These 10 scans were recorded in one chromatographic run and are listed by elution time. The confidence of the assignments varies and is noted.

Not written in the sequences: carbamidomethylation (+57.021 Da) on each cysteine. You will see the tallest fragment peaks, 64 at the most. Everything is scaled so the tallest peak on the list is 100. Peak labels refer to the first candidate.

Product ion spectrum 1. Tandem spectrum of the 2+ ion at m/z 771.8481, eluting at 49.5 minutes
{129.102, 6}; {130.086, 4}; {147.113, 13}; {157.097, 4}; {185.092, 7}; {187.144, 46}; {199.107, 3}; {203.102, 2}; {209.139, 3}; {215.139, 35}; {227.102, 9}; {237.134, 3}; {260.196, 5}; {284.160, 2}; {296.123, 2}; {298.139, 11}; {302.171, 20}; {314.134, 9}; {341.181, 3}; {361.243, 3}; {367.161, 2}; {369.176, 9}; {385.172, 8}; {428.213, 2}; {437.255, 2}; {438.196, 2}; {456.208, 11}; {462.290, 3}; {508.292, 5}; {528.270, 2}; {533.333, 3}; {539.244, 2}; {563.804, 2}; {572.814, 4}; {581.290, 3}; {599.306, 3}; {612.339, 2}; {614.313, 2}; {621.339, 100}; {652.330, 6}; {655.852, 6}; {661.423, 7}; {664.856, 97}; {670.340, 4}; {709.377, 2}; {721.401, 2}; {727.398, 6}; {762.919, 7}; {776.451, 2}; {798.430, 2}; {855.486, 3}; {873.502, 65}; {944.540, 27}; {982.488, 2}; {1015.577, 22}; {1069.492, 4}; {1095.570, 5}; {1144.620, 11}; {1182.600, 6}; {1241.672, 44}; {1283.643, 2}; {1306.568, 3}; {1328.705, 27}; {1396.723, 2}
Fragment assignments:
m/z 147.113: y1 +K
m/z 1069.492: y9
m/z 203.102: b2 +TT
m/z 129.102: y1-H2O
m/z 130.086: y1-NH3
m/z 185.092: b2-H2O
m/z 314.134: b3-H2O
m/z 385.172: b4-H2O
m/z 456.208: b5-H2O
Best hit: TTEAAEETLTDSM[Oxidation]K - 0.60
Probable co-eluting peptide: TISPEAAPDKATTIK/2 at m/z 771.92, with b2 215.139, y2 260.196, b3 302.171, y3 361.243, y4 462.290, b5 528.270, y5 533.333, b6 599.306, y6 661.423, b7 670.340, y7 776.451, y8 873.502, y9 944.540, y10 1015.577, y11 1144.620, b12 1182.600, y12 1241.672, b13 1283.643, y13 1328.705, b14 1396.723

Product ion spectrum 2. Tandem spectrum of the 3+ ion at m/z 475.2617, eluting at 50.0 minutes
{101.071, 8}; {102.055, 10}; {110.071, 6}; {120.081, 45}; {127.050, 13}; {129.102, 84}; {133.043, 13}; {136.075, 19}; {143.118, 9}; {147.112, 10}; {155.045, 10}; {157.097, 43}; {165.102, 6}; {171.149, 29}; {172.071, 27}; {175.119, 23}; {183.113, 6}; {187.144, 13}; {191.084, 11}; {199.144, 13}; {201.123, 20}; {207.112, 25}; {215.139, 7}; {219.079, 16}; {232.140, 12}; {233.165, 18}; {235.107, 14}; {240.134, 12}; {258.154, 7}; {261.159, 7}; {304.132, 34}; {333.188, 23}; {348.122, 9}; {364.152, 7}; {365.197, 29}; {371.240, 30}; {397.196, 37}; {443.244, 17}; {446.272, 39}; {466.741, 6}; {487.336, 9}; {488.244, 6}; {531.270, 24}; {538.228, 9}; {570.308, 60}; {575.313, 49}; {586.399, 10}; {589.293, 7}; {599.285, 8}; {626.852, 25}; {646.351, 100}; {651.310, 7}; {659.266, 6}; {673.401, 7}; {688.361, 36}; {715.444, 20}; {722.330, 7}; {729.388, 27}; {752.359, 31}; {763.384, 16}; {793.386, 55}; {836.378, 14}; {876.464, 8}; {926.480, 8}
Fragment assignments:
m/z 175.119: y1 +R
m/z 371.240: y3 +PV
m/z 531.270: y4 +C
m/z 926.480: y9
m/z 570.308: y11^2 +GR
m/z 626.852: y12^2 +I
m/z 172.071: b2 +GN
m/z 155.045: b2-NH3
m/z 763.384: b9-NH3
m/z 876.464: b10-NH3
m/z 133.043: Imm-C(cam)
Best hit: GNIGRPGAGLCPVR - 0.90
Modifications: only the fixed ones
Molecular formula: C59H102N22O17S
Share of listed intensity explained: 19%
Probable co-eluting peptide: GVM[Oxidation]AELTGR/2 at m/z 475.24, with b2 157.097, y2 232.140, b3 304.132, y3 333.188, y4 446.272, y5 575.313, y6 646.351, y7 793.386

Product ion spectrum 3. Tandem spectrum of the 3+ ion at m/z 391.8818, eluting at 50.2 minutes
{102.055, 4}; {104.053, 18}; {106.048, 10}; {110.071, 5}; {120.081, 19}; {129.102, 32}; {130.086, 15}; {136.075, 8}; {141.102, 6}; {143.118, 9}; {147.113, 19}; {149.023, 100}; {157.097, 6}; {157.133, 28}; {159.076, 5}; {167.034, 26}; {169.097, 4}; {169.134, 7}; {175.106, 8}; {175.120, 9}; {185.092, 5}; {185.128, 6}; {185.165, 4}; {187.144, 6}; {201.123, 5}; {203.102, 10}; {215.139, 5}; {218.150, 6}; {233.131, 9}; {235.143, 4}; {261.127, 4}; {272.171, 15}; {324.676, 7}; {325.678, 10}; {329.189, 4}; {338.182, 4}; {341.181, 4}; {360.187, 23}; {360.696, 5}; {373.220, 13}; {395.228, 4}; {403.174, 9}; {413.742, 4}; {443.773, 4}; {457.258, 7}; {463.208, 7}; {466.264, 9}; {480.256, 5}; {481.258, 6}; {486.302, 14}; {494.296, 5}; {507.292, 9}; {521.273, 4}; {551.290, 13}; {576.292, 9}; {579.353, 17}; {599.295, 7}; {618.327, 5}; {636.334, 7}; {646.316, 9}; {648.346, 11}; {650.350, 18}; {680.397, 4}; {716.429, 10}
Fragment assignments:
m/z 175.120: y1 +R
m/z 272.171: y2 +P
m/z 373.220: y3 +T
m/z 486.302: y4 +L
m/z 413.742: y7^2 +PDK
m/z 457.258: y8^2 +S
m/z 261.127: b2 +M[Oxidation]L
m/z 235.143: y4-NH3^2
m/z 233.131: a2
m/z 104.053: Imm-M
Best hit: M[Oxidation]LSPDKLTPR - 0.90
Modifications: oxidation on M1
Molecular formula: C50H88N14O16S
Share of listed intensity explained: 14%
Probable co-eluting peptide: TTIATFK/2 at m/z 391.23, with y1 147.113, b2 203.102, y3 395.228, y4 466.264, y5 579.353, y6 680.397

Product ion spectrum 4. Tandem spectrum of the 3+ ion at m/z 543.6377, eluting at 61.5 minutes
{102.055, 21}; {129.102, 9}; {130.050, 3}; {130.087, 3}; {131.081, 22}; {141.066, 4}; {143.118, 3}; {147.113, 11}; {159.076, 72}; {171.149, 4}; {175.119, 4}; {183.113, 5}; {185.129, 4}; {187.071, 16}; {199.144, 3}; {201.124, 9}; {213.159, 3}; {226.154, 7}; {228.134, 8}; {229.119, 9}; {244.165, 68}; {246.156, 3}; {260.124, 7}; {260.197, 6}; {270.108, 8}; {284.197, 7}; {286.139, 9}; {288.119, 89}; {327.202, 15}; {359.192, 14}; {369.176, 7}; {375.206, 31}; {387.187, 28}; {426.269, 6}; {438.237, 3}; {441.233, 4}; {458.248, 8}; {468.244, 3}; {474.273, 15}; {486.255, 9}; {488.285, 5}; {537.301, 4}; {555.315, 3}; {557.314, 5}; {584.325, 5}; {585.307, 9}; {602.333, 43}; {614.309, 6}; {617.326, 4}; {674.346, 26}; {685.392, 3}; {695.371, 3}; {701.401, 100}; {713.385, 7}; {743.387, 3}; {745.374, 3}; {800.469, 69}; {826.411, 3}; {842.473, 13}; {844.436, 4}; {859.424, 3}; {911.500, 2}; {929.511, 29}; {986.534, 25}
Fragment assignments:
m/z 175.119: y1 +R
m/z 246.156: y2 +A
m/z 488.285: y4 +EI
m/z 617.326: y5 +E
m/z 674.346: y6 +G
m/z 842.473: b10
m/z 183.113: b2-NH3
m/z 102.055: Imm-E
Best hit: KALVTGASGGIGEEIAR - 0.90
Modifications: none
Molecular formula: C69H121N21O24
Share of listed intensity explained: 9%
Probable co-eluting peptide: TGEVVQVMPK/2 at m/z 544.29, with y1 147.113, b2 159.076, y2 244.165, b3 288.119, y3 375.206, b4 387.187, y4 474.273, b5 486.255, y5 602.333, y6 701.401, b7 713.385, y7 800.469, y8 929.511, y9 986.534

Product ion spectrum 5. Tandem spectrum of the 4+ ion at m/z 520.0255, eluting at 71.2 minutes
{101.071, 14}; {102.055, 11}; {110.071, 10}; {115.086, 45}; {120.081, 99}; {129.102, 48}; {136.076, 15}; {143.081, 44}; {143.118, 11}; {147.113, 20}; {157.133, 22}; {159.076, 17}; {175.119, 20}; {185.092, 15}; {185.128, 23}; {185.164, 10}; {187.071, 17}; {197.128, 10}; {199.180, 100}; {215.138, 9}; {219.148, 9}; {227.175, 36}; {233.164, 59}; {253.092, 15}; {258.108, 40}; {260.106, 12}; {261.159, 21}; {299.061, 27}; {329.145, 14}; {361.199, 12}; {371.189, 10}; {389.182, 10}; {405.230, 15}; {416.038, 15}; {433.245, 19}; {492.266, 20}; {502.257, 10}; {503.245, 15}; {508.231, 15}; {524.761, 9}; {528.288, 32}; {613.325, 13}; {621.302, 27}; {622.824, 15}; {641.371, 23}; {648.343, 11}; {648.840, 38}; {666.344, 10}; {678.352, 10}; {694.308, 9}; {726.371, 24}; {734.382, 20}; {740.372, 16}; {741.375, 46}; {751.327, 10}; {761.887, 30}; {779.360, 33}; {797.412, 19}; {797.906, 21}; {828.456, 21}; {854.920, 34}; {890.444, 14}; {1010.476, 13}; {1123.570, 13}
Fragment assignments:
m/z 147.113: y1 +K
m/z 666.344: y5
m/z 1010.476: y8 +DQT
m/z 1123.570: y9 +L
m/z 726.371: y12^2 +AEK
m/z 761.887: y13^2 +A
m/z 797.412: y14^2 +A
m/z 854.920: y15^2 +D
m/z 890.444: y16^2 +A
m/z 227.175: b2 +LL
m/z 129.102: y1-H2O
m/z 199.180: a2
m/z 258.108: internal AAD
m/z 329.145: internal AADA
m/z 371.189: internal LAAD
m/z 101.071: Imm-Q
m/z 102.055: Imm-E
m/z 120.081: Imm-F
m/z 797.906: y14^2 isotope
Best hit: LLAADAAAEKLDQTDEFKK - 0.99
Modifications: none
Molecular formula: C91H149N23O32
Share of listed intensity explained: 40%

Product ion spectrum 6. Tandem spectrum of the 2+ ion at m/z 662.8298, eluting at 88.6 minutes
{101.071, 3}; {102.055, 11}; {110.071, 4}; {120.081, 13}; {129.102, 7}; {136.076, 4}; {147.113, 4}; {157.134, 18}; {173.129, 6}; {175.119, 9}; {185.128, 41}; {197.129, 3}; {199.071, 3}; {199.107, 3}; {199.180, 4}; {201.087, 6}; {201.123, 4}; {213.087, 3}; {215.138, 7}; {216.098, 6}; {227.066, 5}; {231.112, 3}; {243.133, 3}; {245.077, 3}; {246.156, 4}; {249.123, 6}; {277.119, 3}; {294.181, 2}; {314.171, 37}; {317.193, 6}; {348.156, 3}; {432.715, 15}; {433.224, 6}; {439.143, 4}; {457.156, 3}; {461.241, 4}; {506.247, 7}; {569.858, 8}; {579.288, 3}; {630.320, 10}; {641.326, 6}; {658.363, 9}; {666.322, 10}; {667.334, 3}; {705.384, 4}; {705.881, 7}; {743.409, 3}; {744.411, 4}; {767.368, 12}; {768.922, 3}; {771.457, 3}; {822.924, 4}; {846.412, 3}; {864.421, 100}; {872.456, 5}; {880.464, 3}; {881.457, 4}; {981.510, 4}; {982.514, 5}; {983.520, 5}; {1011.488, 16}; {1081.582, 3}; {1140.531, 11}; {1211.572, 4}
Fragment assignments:
m/z 175.119: y1 +R
m/z 246.156: y2 +A
m/z 317.193: y3 +A
m/z 579.288: y5 +FD
m/z 666.322: y6 +S
m/z 767.368: y7 +T
m/z 864.421: y8 +P
m/z 432.715: y8^2
m/z 1011.488: y9 +F
m/z 506.247: y9^2
m/z 1140.531: y10 +E
m/z 1211.572: y11 +A
m/z 185.128: b2 +LA
m/z 314.171: b3 +E
m/z 461.241: b4 +F
m/z 846.412: y8-H2O
m/z 641.326: b6-H2O
m/z 157.134: a2
m/z 199.107: internal PT
m/z 201.087: internal AE
m/z 249.123: internal EF-CO
m/z 277.119: internal EF
m/z 348.156: internal AEF
m/z 102.055: Imm-E
m/z 120.081: Imm-F
Best hit: LAEFPTSFDAAR - 0.99
Modifications: none
Molecular formula: C60H89N15O19
Share of listed intensity explained: 67%

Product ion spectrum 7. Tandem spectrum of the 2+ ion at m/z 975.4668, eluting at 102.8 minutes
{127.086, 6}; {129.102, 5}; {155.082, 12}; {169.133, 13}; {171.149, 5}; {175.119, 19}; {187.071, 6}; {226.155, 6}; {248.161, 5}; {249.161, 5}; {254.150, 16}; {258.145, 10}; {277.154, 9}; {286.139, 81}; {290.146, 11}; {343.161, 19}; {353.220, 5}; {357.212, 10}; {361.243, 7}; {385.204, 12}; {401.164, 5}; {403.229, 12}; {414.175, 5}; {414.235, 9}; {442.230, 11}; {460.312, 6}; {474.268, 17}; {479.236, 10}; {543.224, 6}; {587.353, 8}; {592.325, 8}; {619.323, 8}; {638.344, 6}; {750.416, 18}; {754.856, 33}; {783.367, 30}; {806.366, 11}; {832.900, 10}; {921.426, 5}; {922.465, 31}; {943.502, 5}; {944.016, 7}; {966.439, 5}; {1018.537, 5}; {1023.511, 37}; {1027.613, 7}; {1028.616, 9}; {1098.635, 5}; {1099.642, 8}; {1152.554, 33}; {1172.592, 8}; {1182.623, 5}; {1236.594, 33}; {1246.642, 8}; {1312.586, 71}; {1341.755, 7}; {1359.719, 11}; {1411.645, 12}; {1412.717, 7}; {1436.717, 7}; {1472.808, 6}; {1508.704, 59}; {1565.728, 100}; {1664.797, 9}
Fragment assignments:
m/z 175.119: y1 +R
m/z 290.146: y2 +D
m/z 403.229: y3 +L
m/z 474.268: y4 +A
m/z 587.353: y5 +L
m/z 750.416: y6 +Y
m/z 922.465: y8 +GD
m/z 1023.511: y9 +T
m/z 1152.554: y10 +E
m/z 1312.586: y11 +C
m/z 1411.645: y12 +V
m/z 1508.704: y13 +P
m/z 754.856: y13^2
m/z 1565.728: y14 +G
m/z 783.367: y14^2
m/z 1664.797: y15 +V
m/z 832.900: y15^2
m/z 187.071: b2 +AD
m/z 286.139: b3 +V
m/z 385.204: b4 +V
m/z 442.230: b5 +G
m/z 258.145: a3
m/z 357.212: a4
m/z 414.235: a5
m/z 127.086: internal GP-CO
m/z 155.082: internal GP
m/z 249.161: internal YL-CO
m/z 254.150: internal VGP
m/z 277.154: internal YL
m/z 353.220: internal VVGP
Best hit: ADVVGPVCETGDYLALDR - 0.99
Modifications: only the fixed ones
Molecular formula: C83H132N22O30S
Share of listed intensity explained: 72%

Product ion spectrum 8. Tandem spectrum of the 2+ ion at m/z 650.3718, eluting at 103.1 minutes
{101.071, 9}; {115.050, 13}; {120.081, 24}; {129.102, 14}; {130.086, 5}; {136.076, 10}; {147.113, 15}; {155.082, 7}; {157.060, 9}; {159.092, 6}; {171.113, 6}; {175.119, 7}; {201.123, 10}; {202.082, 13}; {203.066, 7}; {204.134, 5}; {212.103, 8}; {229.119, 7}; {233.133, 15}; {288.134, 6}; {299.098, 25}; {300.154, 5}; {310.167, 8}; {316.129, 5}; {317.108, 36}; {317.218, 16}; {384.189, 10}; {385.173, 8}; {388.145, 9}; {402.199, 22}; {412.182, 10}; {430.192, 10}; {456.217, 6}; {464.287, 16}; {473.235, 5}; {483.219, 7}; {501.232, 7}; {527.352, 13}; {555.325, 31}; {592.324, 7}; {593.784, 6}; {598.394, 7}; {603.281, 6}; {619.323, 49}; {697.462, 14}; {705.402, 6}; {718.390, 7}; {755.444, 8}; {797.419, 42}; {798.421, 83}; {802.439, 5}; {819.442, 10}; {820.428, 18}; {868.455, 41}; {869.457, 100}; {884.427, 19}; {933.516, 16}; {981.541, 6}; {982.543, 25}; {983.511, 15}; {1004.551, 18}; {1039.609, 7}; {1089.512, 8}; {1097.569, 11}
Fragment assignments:
m/z 147.113: y1 +K
m/z 204.134: y2 +G
m/z 317.218: y3 +I
m/z 527.352: y5 +PL
m/z 598.394: y6 +A
m/z 697.462: y7 +V
m/z 1039.609: y10 +DNI
m/z 603.281: b5
m/z 983.511: b9
m/z 129.102: y1-H2O
m/z 130.086: y1-NH3
m/z 233.133: a2
Best hit: M[Oxidation]IDNIVAPLIGK - 0.90
Modifications: oxidation on M1
Molecular formula: C58H102N14O17S
Share of listed intensity explained: 14%
Probable co-eluting peptide: GGSDLAFGEFGLK/2 at m/z 649.32, with b2 115.050, b3 202.082, b4 317.108, b5 430.192, y4 464.287, b6 501.232, y7 797.419, y8 868.455, y9 981.541

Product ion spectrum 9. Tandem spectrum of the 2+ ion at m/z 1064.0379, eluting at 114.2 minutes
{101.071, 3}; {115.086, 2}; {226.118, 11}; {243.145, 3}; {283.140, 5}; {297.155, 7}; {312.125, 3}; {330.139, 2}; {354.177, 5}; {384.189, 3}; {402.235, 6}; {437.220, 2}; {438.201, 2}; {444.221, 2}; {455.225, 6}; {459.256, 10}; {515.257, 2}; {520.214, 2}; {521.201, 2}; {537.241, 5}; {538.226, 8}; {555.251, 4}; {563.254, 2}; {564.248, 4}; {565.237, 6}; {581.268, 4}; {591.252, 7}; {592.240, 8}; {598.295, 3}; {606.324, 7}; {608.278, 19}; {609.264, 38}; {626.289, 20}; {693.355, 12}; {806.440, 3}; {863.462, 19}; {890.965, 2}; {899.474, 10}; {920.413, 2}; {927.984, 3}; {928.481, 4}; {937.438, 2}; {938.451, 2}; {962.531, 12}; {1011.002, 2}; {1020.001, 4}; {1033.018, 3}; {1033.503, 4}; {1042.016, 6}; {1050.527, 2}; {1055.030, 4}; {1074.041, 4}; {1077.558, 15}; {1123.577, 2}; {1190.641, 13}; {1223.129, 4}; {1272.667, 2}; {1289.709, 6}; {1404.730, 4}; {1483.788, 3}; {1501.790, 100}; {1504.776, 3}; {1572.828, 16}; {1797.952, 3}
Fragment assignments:
m/z 402.235: y4
m/z 459.256: y5 +G
m/z 606.324: y6 +F
m/z 693.355: y7 +S
m/z 806.440: y8 +L
m/z 863.462: y9 +G
m/z 962.531: y10 +V
m/z 1077.558: y11 +D
m/z 1190.641: y12 +I
m/z 1289.709: y13 +V
m/z 1404.730: y14 +D
m/z 1501.790: y15 +P
m/z 1572.828: y16 +A
m/z 1797.952: y18 +PQ
m/z 899.474: y18^2
m/z 927.984: y19^2 +G
m/z 330.139: b4
m/z 555.251: b6 +PQ
m/z 626.289: b7 +A
m/z 937.438: b10 +PDV
m/z 1050.527: b11 +I
m/z 1483.788: y15-H2O
m/z 890.965: y18-NH3^2
m/z 537.241: b6-H2O
m/z 538.226: b6-NH3
m/z 608.278: b7-H2O
m/z 609.264: b7-NH3
m/z 920.413: b10-NH3
m/z 1033.503: b11-NH3
m/z 598.295: a7
m/z 1055.030: p-H2O^2
m/z 226.118: internal PQ
m/z 283.140: internal GPQ
m/z 297.155: internal PQA
m/z 354.177: internal GPQA
m/z 384.189: internal TGPQ
m/z 101.071: Imm-Q
m/z 928.481: y19^2 isotope
Best hit: GNTGPQAPDVIDVGLSFGPSAK - 0.99
Modifications: none
Molecular formula: C93H147N25O32
Share of listed intensity explained: 81%

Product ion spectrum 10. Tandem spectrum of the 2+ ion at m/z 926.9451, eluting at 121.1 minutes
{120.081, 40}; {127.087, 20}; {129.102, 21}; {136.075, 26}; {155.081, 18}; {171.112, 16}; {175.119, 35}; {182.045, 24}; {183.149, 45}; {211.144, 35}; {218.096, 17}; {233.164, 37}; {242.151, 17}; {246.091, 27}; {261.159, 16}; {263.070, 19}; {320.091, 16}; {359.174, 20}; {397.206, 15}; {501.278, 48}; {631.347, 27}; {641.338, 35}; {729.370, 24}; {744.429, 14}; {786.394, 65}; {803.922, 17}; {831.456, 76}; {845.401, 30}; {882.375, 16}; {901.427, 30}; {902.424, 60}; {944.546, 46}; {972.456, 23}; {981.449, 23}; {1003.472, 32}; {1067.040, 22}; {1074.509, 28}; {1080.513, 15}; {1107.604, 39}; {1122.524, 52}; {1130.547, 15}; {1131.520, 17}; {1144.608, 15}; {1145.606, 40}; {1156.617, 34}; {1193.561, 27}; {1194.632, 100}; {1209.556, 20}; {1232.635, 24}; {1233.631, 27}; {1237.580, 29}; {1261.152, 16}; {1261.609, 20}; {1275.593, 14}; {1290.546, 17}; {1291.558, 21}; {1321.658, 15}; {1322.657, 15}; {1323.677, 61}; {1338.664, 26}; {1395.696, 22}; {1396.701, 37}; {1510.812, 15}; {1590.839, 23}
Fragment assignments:
m/z 175.119: y1 +R
m/z 631.347: y5
m/z 744.429: y6 +I
m/z 831.456: y7 +S
m/z 944.546: y8 +L
m/z 1107.604: y9 +Y
m/z 1194.632: y10 +S
m/z 1323.677: y11 +E
m/z 1590.839: y14 +GPI
m/z 263.070: b2 +DM[Oxidation]
m/z 320.091: b3 +G
m/z 397.206: internal GPIE
m/z 136.075: Imm-Y
Best hit: DM[Oxidation]GPIESYLSIEEVVR - 0.45; or DM[Oxidation]GPIESYLSIDEVIR - 0.45
Probable co-eluting peptide: NMITGAAQMDGAILVCSAADGPMPQTR/3 at m/z 926.09, with b2 246.091, b3 359.174, y4 501.278, y6 729.370, y7 786.394, y9 972.456

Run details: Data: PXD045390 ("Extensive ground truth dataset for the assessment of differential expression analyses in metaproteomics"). FASP (pure cultures, matrix 1) or S-Trap (matrices 2, 3) lysis and tryptic digestion, C18 desalting; peptides mixed at defined ratios; 1 µg on 75 cm C18 nanoLC, 140 min gradient, Orbitrap Exploris 480 DDA top15. The digest was prepared with trypsin. The peptide ions were fragmented by HCD; the mass spectrometer was Orbitrap Exploris 480.